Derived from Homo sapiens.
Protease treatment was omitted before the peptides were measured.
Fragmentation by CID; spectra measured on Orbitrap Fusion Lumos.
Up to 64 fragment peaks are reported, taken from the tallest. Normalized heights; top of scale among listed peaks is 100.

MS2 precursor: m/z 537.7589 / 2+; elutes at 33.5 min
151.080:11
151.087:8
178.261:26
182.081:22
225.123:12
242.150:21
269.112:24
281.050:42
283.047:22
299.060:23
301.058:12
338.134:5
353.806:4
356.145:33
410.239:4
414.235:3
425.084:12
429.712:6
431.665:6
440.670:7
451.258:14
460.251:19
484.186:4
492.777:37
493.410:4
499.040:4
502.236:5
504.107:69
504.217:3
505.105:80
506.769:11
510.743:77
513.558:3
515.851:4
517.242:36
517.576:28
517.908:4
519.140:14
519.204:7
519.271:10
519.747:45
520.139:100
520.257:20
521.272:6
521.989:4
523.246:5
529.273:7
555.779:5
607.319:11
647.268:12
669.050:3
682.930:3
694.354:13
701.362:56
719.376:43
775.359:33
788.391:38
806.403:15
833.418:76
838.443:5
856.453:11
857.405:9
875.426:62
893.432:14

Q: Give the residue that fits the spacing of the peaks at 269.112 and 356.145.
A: Subtraction gives 87.033, which matches the residue mass of serine (S) (87.032).

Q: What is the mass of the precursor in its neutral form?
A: A neutral mass of 1073.503 Da follows from (m/z − 1.00728) × 2.

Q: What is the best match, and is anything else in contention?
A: EAVKQYSSY 0.99

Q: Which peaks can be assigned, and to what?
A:
y1: 182.081
y2: 269.112
y3-H2O: 338.134
y3: 356.145
b4-H2O: 410.239
y4: 519.204
y5: 647.268
b6-H2O: 701.362
b6: 719.376
y6: 775.359
b7-H2O: 788.391
b7: 806.403
y7-NH3: 857.405
b8-H2O: 875.426
b8: 893.432

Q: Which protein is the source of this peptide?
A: 6-phosphofructo-2-kinase/fructose-2,6-bisphosphatase 3 (PFKFB3, Q16875), residues 77 to 85.

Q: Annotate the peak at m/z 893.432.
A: It is b8 at m/z 893.432: the first 8 residues (EAVKQYSS), charge 1+.